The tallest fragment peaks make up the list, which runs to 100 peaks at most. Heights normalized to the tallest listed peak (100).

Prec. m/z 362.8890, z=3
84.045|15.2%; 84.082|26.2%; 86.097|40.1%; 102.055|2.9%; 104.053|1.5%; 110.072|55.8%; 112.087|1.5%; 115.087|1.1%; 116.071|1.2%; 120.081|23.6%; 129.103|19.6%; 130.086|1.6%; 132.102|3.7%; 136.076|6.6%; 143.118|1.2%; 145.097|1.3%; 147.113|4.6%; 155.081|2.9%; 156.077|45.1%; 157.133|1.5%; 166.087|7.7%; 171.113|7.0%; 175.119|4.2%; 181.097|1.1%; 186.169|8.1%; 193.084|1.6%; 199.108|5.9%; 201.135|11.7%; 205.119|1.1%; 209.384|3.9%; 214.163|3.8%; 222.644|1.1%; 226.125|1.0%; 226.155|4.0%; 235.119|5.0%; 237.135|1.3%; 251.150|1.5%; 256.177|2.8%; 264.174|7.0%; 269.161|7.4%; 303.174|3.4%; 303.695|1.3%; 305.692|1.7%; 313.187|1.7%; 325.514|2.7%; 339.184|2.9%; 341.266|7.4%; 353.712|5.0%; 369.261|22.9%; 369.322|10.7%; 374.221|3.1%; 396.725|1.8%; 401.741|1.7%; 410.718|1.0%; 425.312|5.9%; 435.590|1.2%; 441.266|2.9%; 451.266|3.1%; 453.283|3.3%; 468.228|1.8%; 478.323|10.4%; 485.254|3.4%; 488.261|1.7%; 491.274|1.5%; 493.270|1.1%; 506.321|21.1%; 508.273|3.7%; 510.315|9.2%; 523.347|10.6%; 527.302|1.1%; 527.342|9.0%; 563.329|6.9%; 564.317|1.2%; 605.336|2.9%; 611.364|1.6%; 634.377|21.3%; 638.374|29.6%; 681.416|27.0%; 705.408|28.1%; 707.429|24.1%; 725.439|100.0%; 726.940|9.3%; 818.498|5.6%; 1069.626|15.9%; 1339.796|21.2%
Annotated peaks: 84.045 -> imm. Q-NH3, 86.097 -> imm. L/I, 110.072 -> imm. H, 112.087 -> imm. R-NH3, 120.081 -> b(2)-NH3++, 156.077 -> y(1), 251.150 -> y(2)-H2O, 256.177 -> b(2), 269.161 -> y(2), 313.187 -> internal-QAL, 341.266 -> a(3), 369.261 -> b(3), 453.283 -> y(4), 478.323 -> a(4), 506.321 -> b(4), 564.317 -> y(5)-NH3, 634.377 -> b(5), 818.498 -> b(7)
Call: RVLHQALLH - 99%
Precursor error: -0.6 ppm
Neutral mass: 1085.645 Da
Order taken from the database: R1-V2, A6-L7

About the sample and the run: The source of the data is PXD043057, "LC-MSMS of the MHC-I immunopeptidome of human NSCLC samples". The biological source of the sample is Homo sapiens. Sample conditions: material: lung tumor tissue; clinical group: non-small cell lung carcinoma; extract: MHC class I immunoprecipitation (W6/32), eluted peptides. Sample preparation did not include digestion with a protease. What were the spectra measured on? orbitrap.